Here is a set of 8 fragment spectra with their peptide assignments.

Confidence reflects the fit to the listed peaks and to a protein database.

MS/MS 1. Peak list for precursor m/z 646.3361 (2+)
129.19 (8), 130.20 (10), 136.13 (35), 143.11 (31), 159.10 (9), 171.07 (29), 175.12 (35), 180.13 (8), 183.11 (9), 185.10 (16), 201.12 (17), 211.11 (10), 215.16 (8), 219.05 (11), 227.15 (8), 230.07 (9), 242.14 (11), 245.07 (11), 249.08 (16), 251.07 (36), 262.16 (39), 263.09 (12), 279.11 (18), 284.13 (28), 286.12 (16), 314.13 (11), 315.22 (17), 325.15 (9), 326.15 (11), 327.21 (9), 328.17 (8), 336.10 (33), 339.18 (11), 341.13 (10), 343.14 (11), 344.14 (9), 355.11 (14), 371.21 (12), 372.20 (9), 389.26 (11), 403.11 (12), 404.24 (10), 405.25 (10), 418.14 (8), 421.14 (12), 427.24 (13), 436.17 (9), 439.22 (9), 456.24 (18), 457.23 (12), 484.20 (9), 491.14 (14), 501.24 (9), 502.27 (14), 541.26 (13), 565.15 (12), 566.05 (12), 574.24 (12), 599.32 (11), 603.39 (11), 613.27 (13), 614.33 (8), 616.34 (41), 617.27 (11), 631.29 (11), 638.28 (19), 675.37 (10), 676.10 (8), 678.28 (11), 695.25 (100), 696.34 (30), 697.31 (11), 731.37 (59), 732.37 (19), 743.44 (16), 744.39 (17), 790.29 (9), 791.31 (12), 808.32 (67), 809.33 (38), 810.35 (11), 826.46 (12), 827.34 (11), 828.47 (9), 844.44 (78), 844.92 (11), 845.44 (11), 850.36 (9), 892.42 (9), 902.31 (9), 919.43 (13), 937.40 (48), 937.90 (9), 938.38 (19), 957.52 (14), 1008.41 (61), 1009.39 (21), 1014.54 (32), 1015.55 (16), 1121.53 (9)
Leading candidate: GLLAEIGFNDSR
Chance of being right: 99%
Calculated mass: 1290.6568 Da
Taxon: Trichodesmium erythraeum
Order not shown by the fragments: G1-L2, N9-D10
Assignments: 143.11 = a2+; 171.07 = b2+; 175.12 = y1+; 245.07 = y2-NH3+; 262.16 = y2+; 284.13 = b3+; 355.11 = b4+; 456.24 = a5+; 484.20 = b5+; 491.14 = y4+; 638.28 = y5+; 678.28 = y6-NH3+; 695.25 = y6+; 696.34 = y6+ iso1; 790.29 = y7-H2O+; 791.31 = y7-NH3+; 808.32 = y7+; 809.33 = y7+ iso1; 919.43 = y8-H2O+; 937.40 = y8+; 1008.41 = y9+; 1009.39 = y9+ iso1; 1121.53 = y10+

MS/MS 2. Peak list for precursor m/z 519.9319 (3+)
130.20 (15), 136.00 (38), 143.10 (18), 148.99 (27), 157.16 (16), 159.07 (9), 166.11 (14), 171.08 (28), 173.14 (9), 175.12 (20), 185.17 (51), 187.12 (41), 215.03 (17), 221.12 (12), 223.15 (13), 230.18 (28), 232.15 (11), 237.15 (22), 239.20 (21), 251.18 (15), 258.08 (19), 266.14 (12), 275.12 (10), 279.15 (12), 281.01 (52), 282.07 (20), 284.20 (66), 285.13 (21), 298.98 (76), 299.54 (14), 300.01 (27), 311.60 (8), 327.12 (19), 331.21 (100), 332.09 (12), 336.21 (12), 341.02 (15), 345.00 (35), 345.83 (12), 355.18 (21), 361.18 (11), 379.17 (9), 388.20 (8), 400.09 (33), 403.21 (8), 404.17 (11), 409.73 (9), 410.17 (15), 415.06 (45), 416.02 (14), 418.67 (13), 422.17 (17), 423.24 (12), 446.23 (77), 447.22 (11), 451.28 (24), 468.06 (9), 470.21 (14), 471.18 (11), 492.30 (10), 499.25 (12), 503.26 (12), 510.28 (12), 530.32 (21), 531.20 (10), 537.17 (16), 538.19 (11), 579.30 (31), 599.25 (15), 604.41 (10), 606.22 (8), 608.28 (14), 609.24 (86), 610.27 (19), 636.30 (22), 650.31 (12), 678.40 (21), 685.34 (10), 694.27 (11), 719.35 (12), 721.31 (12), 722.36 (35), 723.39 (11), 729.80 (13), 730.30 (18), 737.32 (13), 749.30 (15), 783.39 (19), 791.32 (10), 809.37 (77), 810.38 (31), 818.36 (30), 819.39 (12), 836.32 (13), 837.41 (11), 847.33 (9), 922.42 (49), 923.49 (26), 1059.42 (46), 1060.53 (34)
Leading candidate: VDFHHLSIYDVGR
Chance of being right: 99%
Calculated mass: 1556.7736 Da
Taxon: Trichodesmium erythraeum
Order not shown by the fragments: F3-H4
Assignments: 136.00 = imm Y; 175.12 = y1+; 187.12 = a2+; 215.03 = b2+; 232.15 = y2+; 331.21 = y3+; 418.67 = b7++; 446.23 = y4+; 447.22 = y4+ iso1; 499.25 = b4+; 530.32 = y9++; 608.28 = a5+; 609.24 = y5+; 610.27 = y5+ iso1; 636.30 = b5+; 722.36 = y6+; 723.39 = y6+ iso1; 729.80 = y12++; 749.30 = b6+; 809.37 = y7+; 810.38 = y7+ iso1; 818.36 = b7-H2O+; 819.39 = b7-H2O+ iso1; 836.32 = b7+; 922.42 = y8+; 923.49 = y8+ iso1; 1059.42 = y9+; 1060.53 = y9+ iso1

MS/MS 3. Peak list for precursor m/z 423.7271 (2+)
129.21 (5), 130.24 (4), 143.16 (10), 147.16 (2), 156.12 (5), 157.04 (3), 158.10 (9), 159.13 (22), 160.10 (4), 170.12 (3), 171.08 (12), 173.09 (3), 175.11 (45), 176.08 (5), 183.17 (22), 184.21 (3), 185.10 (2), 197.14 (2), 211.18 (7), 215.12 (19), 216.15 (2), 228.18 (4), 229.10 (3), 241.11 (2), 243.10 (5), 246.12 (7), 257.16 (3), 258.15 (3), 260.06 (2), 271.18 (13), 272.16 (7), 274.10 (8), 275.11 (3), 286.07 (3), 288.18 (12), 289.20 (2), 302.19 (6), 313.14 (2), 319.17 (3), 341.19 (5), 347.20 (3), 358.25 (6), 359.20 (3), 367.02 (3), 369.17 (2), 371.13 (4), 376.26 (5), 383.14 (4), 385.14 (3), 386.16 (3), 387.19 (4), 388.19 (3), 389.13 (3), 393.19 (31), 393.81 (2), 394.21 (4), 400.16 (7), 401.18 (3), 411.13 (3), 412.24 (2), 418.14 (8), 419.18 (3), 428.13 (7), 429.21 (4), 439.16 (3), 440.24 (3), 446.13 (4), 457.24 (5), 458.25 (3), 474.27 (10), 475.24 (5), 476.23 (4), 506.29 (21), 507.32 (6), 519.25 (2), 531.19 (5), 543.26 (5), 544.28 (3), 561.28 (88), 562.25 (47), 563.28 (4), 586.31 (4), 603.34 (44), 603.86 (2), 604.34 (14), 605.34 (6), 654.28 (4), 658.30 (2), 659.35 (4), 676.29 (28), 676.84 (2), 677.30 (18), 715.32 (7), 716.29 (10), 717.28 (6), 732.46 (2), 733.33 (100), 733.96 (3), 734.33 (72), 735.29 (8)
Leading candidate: LGDSWLR
Chance of being right: 99%
Calculated mass: 845.4396 Da
Taxon: Trichodesmium erythraeum
Order not shown by the fragments: none
Assignments: 143.16 = a2+; 158.10 = y1-NH3+; 159.13 = imm W; 171.08 = b2+; 175.11 = y1+; 258.15 = a3+; 271.18 = y2-NH3+; 286.07 = b3+; 288.18 = y2+; 457.24 = y3-NH3+; 474.27 = y3+; 543.26 = y4-H2O+; 561.28 = y4+; 654.28 = b6-H2O+; 658.30 = y5-H2O+; 676.29 = y5+; 715.32 = y6-H2O+; 716.29 = y6-NH3+; 717.28 = y6-NH3+ iso1; 733.33 = y6+

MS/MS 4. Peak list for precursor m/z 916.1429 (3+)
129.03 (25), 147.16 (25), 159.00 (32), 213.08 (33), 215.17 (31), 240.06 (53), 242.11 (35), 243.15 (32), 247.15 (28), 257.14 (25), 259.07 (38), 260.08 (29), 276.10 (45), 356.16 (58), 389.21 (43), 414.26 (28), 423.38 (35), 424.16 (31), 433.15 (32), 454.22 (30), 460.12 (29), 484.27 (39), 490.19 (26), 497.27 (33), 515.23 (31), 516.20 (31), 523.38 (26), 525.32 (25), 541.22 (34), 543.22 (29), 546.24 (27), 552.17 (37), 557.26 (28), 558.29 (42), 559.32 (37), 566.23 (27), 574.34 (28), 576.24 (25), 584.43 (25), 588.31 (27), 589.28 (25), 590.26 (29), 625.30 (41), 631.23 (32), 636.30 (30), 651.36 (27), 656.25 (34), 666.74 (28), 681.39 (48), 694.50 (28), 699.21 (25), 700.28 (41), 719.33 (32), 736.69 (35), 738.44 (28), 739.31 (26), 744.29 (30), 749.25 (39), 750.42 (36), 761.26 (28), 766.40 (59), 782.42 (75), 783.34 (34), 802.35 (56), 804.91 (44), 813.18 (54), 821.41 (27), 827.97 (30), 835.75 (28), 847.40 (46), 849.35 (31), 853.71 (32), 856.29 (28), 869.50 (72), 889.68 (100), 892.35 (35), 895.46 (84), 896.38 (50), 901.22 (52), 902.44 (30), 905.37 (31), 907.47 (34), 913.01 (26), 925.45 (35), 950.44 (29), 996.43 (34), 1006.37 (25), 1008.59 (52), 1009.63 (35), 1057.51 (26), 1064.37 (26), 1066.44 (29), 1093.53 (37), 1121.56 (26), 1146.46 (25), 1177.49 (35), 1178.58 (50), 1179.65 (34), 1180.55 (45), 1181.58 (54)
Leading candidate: FQQQGQGSGFITDSSGIILTNAHVIK
Chance of being right: 90%
Calculated mass: 2745.4086 Da
Taxon: Trichodesmium erythraeum
Order not shown by the fragments: F1-Q2, Q3-T12, D13-G16, N21-I25
Assignments: 129.03 = y1-H2O+; 147.16 = y1+; 242.11 = y2-H2O+; 276.10 = b2+; 490.19 = y14+++; 681.39 = y6+; 699.21 = b6-H2O+; 782.42 = y7+; 783.34 = y7+ iso1; 895.46 = y8+; 896.38 = y8+ iso1; 1008.59 = y9+; 1009.63 = y9+ iso1; 1121.56 = y10+; 1178.58 = b11+ or y11+

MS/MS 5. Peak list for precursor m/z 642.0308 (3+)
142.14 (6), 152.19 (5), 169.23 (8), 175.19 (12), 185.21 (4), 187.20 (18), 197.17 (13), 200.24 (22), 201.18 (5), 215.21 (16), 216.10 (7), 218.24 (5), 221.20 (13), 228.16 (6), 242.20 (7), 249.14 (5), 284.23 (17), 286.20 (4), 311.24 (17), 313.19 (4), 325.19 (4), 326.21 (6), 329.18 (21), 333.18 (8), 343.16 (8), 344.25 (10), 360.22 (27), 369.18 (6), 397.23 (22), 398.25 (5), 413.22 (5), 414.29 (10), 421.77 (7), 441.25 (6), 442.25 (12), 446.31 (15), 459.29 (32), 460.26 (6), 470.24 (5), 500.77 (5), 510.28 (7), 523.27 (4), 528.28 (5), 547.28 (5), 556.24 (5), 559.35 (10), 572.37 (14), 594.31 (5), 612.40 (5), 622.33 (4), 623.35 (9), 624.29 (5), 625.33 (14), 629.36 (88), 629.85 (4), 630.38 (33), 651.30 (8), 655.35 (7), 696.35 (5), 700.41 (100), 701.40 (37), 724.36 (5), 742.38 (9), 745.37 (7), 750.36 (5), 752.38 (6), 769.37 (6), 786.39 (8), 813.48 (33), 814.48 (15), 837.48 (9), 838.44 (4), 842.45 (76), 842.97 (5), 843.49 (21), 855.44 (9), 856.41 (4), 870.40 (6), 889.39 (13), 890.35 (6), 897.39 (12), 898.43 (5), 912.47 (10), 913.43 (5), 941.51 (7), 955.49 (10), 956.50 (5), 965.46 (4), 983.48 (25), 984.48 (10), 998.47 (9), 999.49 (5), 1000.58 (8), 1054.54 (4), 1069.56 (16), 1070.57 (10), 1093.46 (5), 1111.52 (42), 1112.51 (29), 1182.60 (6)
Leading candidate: LTFVGHSLGAQIAGLVGQR
Chance of being right: 99%
Calculated mass: 1923.0690 Da
Taxon: Trichodesmium erythraeum
Order not shown by the fragments: L1-T2, F3-H6, G17-Q18
Assignments: 175.19 = y1+; 187.20 = a2+; 197.17 = b2-H2O+; 215.21 = b2+; 286.20 = y2-NH3+; 343.16 = y3-NH3+; 344.25 = b3-H2O+; 360.22 = y3+; 441.25 = y4-H2O+; 442.25 = y4-NH3+; 459.29 = y4+; 460.26 = y4+ iso1; 572.37 = y5+; 629.36 = y6+; 655.35 = b6+; 700.41 = y7+; 701.40 = y7+ iso1; 742.38 = b7+; 813.48 = y8+; 814.48 = y8+ iso1; 837.48 = b8-H2O+; 838.44 = b8-H2O+ iso1; 855.44 = b8+ or y17++; 912.47 = b9+; 913.43 = b9+ iso1; 941.51 = y9+; 983.48 = b10+; 984.48 = b10+ iso1; 1069.56 = y11+; 1070.57 = y11+ iso1; 1111.52 = b11+; 1112.51 = b11+ iso1; 1182.60 = y12+

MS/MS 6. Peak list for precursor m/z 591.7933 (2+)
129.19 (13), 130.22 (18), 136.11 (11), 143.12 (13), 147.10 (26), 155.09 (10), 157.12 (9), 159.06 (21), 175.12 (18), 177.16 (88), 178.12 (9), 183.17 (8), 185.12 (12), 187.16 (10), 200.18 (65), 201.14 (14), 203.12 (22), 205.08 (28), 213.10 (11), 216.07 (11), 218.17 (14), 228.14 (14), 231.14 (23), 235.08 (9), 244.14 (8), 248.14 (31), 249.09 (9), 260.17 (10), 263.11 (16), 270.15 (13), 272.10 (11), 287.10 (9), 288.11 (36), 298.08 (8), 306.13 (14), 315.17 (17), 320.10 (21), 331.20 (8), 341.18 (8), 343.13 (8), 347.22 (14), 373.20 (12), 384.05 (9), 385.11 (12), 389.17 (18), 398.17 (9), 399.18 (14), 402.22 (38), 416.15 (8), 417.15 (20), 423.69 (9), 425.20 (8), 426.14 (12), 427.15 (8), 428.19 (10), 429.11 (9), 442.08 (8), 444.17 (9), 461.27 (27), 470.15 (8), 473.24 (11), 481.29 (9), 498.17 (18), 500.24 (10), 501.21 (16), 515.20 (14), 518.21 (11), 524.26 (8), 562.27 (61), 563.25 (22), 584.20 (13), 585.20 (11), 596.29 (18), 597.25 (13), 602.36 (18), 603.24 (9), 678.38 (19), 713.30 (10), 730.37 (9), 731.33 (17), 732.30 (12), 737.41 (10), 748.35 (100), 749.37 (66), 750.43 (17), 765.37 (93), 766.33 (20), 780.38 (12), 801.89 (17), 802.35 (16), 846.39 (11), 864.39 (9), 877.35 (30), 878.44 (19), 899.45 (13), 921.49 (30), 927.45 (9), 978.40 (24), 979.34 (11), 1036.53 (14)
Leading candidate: GFTEWTNVTK
Chance of being right: 99%
Calculated mass: 1181.5717 Da
Taxon: Trichodesmium erythraeum
Order not shown by the fragments: G1-F2
Assignments: 147.10 = y1+; 159.06 = imm W; 177.16 = a2+; 205.08 = b2+; 231.14 = y2-NH3+; 248.14 = y2+; 288.11 = b3-H2O+; 306.13 = b3+; 347.22 = y3+; 417.15 = b4-H2O+; 461.27 = y4+; 562.27 = y5+; 563.25 = y5+ iso1; 730.37 = y6-H2O+; 731.33 = y6-NH3+; 748.35 = y6+; 877.35 = y7+; 878.44 = y7+ iso1; 978.40 = y8+; 979.34 = y8+ iso1; 1036.53 = b9+

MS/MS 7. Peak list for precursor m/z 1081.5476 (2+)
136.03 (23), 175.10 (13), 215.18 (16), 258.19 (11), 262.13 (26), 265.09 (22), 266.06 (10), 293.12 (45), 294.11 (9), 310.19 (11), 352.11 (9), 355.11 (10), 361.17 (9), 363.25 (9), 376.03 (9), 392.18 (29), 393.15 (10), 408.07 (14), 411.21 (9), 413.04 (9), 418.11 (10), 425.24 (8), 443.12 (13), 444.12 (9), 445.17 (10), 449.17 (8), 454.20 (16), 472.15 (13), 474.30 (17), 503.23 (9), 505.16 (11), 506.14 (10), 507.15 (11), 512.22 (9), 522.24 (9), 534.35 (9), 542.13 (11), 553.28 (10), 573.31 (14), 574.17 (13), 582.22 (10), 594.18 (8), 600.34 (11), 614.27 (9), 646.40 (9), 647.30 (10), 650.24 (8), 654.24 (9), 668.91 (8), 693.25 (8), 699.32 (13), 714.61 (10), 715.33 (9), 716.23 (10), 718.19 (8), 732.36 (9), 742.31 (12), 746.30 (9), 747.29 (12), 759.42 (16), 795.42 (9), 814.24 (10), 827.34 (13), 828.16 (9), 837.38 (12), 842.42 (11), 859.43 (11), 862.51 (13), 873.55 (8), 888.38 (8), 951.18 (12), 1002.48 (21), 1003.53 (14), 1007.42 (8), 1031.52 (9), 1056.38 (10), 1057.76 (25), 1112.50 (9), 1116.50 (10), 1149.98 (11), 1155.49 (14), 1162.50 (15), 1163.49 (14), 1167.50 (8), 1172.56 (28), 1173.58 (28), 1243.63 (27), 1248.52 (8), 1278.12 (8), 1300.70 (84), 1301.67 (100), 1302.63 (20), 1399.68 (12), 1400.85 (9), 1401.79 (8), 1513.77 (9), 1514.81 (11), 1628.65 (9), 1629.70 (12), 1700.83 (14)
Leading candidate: YEVAADNVGAGINEWVLVSR
Chance of being right: 99%
Calculated mass: 2161.0804 Da
Taxon: Trichodesmium erythraeum
Order not shown by the fragments: Y1-E2, G11-I12
Assignments: 175.10 = y1+; 262.13 = y2+; 265.09 = a2+; 293.12 = b2+; 361.17 = y3+; 392.18 = b3+; 393.15 = b3+ iso1; 445.17 = b4-H2O+; 474.30 = y4+; 534.35 = b5+; 573.31 = y5+; 693.25 = b14-H2O++; 746.30 = b7-NH3+; 759.42 = y6+; 862.51 = b8+; 888.38 = y7+; 1002.48 = y8+; 1003.53 = y8+ iso1; 1172.56 = y10+; 1243.63 = y11+; 1300.70 = y12+; 1399.68 = y13+; 1400.85 = y13+ iso1; 1513.77 = y14+

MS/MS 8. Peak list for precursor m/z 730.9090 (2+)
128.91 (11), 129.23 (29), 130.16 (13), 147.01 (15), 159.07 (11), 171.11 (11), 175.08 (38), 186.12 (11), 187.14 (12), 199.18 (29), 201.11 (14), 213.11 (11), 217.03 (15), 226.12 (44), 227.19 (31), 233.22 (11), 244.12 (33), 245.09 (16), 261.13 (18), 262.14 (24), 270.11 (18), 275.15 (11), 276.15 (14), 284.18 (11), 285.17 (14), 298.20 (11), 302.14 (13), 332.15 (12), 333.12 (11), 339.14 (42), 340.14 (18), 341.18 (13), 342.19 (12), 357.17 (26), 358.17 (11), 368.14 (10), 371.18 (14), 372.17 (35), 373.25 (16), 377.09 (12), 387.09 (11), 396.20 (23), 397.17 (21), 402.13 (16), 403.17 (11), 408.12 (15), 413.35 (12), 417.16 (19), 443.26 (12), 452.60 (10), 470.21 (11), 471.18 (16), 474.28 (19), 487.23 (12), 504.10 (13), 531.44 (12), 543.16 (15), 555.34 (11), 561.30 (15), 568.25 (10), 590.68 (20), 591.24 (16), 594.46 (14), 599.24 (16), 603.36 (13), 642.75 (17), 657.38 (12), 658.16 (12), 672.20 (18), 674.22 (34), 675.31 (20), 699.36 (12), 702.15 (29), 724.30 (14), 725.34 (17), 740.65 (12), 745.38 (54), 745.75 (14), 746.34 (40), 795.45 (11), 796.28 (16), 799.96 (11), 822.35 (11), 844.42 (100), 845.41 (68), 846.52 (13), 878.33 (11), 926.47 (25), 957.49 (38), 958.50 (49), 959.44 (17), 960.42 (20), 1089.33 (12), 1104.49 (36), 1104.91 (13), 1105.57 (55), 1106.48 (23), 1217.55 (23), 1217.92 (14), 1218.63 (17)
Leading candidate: DKLFIVAAEAVER
Chance of being right: 99%
Calculated mass: 1459.8035 Da
Taxon: Trichodesmium erythraeum
Order not shown by the fragments: D1-K2, V11-E12
Assignments: 175.08 = y1+; 226.12 = b2-H2O+; 244.12 = b2+; 339.14 = b3-H2O+; 357.17 = b3+; 403.17 = y3+; 474.28 = y4+; 487.23 = b4-NH3+; 504.10 = b4+; 599.24 = b5-H2O+; 603.36 = y5+; 674.22 = y6+; 675.31 = y6+ iso1; 699.36 = b6-NH3+; 745.38 = y7+; 844.42 = y8+; 845.41 = y8+ iso1; 957.49 = y9+; 1104.49 = y10+; 1217.55 = y11+

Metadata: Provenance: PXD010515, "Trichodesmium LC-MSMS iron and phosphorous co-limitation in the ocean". The sample derives from Trichodesmium erythraeum IMS101. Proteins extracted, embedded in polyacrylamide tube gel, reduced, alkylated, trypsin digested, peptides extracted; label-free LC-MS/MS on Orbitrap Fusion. Sample details: strain: IMS101. The sample was digested using trypsin. MS instrument: Orbitrap Fusion. Low-resolution MS/MS; allow 0.5 m/z on fragment masses.